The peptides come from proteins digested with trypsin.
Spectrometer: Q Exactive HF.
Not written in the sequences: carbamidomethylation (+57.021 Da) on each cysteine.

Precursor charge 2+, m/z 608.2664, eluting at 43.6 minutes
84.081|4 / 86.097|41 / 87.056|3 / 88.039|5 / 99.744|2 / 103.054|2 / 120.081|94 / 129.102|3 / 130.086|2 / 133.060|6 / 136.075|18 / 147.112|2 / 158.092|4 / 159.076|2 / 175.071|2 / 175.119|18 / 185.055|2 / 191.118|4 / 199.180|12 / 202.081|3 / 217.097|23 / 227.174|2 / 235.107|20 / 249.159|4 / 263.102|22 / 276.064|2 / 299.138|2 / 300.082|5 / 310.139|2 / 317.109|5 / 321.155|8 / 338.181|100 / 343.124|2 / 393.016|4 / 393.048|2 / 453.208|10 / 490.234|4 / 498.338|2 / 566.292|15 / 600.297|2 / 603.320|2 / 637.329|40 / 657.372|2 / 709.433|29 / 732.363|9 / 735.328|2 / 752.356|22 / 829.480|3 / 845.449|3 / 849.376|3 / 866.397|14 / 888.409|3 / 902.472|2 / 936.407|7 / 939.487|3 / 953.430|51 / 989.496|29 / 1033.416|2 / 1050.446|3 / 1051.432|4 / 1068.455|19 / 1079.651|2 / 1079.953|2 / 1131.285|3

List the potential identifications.
#1 FDSNDALDYR	99%

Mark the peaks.
imm L/I = 86.097; imm N = 87.056; imm D = 88.039; imm F = 120.081; imm Y = 136.075; y1-NH3 = 158.092; y1 = 175.119; int. SN = 202.081; a2 = 235.107; b2 = 263.102; int. DSN = 317.109; y2-NH3 = 321.155; y2 = 338.181; y3 = 453.208; y4 = 566.292; y5 = 637.329; y6-NH3 = 735.328; y6 = 752.356; y7-NH3 = 849.376; y7 = 866.397; y8-NH3 = 936.407; y8 = 953.430; y9-H2O = 1050.446; y9-NH3 = 1051.432; y9 = 1068.455
Further peaks fit a co-eluting peptide: LISGIEISNNR, 2+, precursor 608.34. Ions: b2 = 227.174; y4 = 490.234; y5 = 603.320; y6 = 732.363; y7 = 845.449; y8 = 902.472; y9 = 989.496